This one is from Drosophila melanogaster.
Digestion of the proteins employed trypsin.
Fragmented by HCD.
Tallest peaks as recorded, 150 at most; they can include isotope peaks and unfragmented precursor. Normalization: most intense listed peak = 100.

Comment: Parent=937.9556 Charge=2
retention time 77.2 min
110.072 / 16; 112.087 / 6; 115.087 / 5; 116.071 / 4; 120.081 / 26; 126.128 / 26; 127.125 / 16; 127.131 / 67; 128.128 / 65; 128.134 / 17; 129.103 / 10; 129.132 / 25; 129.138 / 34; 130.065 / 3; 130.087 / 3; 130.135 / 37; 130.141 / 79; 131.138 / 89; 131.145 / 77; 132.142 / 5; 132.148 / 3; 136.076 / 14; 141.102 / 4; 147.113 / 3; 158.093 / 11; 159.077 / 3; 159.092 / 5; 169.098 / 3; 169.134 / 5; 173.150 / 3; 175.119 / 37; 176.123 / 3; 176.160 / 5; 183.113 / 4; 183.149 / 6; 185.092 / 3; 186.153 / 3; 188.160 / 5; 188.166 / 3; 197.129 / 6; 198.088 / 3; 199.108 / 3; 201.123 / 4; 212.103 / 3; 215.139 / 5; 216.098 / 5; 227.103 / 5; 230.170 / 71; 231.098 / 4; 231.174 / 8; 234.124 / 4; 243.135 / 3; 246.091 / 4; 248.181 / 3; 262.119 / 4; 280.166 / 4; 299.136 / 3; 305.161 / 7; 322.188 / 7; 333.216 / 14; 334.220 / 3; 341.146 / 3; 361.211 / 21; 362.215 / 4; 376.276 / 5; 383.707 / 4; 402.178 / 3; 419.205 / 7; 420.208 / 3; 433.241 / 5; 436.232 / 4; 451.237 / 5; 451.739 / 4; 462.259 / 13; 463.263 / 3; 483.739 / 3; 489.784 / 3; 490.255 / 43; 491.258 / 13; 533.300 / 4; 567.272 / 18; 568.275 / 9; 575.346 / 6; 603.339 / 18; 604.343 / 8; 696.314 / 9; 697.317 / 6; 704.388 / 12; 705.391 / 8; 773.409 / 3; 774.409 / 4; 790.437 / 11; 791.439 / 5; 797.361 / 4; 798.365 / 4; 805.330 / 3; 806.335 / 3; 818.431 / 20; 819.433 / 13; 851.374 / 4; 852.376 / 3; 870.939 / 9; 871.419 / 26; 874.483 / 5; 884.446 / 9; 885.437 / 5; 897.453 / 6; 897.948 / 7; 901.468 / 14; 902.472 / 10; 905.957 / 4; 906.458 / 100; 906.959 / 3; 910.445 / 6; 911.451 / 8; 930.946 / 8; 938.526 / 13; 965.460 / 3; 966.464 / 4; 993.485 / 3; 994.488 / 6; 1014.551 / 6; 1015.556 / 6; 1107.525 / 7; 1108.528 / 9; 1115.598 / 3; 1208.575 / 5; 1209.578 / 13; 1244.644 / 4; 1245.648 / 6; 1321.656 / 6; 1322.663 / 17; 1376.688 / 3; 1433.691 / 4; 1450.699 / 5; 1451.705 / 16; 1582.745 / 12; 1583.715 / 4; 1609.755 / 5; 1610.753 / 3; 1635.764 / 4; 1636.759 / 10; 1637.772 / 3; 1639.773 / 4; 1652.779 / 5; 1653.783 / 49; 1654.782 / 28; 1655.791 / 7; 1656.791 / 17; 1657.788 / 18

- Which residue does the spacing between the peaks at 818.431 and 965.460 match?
  Measured gap 147.029 versus residue mass 147.035: a match to methionine (M) with oxidation.

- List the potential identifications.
  [TMT6plex]-MELTNM[Oxidation]LTEMNFR
Chance of being right: 99%

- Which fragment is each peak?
  131.138 [reporter], 130.141 [reporter], 131.145 [reporter], 230.170 [cleaved tag], 127.131 [reporter], 128.128 [reporter], 490.255 [b2], 175.119 [y1], 130.135 [reporter], 129.138 [reporter], 120.081 [Imm-F], 126.128 [reporter], 129.132 [reporter], 361.211 [b1], 818.431 [b5], 603.339 [b3], 567.272 [y4], 128.134 [reporter], 127.125 [reporter], 901.468 [b6-64], 333.216 [a1], 462.259 [a2], 819.433 [b5 iso1], 491.258 [b2 iso1], 704.388 [b4], 158.093 [y1-17], 790.437 [a5], 902.472 [b6-64 iso1], 696.314 [y5], 1108.528 [y9-64 iso1], 568.275 [y4 iso1], 231.174 [cleaved tag iso1], 705.391 [b4 iso1], 604.343 [b3 iso1], 419.205 [y3-17], 1107.525 [y9-64], 322.188 [y2], 305.161 [y2-17], 575.346 [a3], 697.317 [y5 iso1], 1245.648 [b9-64 iso1], 910.445 [y7], 1014.551 [b7-64], 112.087 [Imm-R-17], 1321.656 [y11-64], 1015.556 [b7-64 iso1], 791.439 [a5 iso1], 1208.575 [y10-64], 132.142 [reporter iso1], 1450.699 [y12-64], 797.361 [y6], 436.232 [y3], 1244.644 [b9-64], 798.365 [y6 iso1], 905.957 [precursor-64(2+)], 362.215 [b1 iso1], 132.148 [reporter iso1], 1115.598 [b8-64], 993.485 [y8-64], 965.460 [b6], 176.123 [y1 iso1], 463.263 [a2 iso1], 334.220 [a1 iso1], 420.208 [y3-17 iso1]

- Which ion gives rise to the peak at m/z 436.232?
  m/z 436.232 corresponds to y3, i.e. the last 3 residues (NFR), charge 1+.